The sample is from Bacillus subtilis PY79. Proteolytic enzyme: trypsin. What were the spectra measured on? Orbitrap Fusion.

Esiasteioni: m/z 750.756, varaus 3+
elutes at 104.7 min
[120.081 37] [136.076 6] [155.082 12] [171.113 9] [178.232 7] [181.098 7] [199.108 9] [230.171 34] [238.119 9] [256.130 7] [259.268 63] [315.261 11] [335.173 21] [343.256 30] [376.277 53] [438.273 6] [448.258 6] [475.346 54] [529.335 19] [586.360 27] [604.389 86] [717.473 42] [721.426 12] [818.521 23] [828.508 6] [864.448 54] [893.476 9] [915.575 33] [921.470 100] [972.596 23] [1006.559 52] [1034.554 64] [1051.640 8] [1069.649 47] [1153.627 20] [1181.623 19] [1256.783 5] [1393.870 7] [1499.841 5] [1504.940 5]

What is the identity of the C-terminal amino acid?
Lysine [K].

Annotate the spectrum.
y1 = 376.277, y2 = 475.346, y3 = 604.389, y4 = 717.473, y5 = 818.521, y6 = 915.575, y7 = 972.596, y8 = 1069.649, b1 = 343.256, b2 = 529.335, b3 = 586.360, b5 = 864.448, b6 = 921.470, b7 = 1034.554, b8 = 1181.623, y8-H2O = 1051.640, a1 = 315.261, a6 = 893.476, a7 = 1006.559, a8 = 1153.627, internal PG = 155.082, internal GL = 171.113, internal PT-H2O = 181.098, internal PT = 199.108, internal GPT-H2O = 238.119, internal GPT = 256.130, imm(F) = 120.081, imm(Y) = 136.076, tag ion = 230.171

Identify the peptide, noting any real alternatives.
[TMT6plex]-LWGYN[Deamidated]GLFPGPTIEVK[TMT6plex] - near certain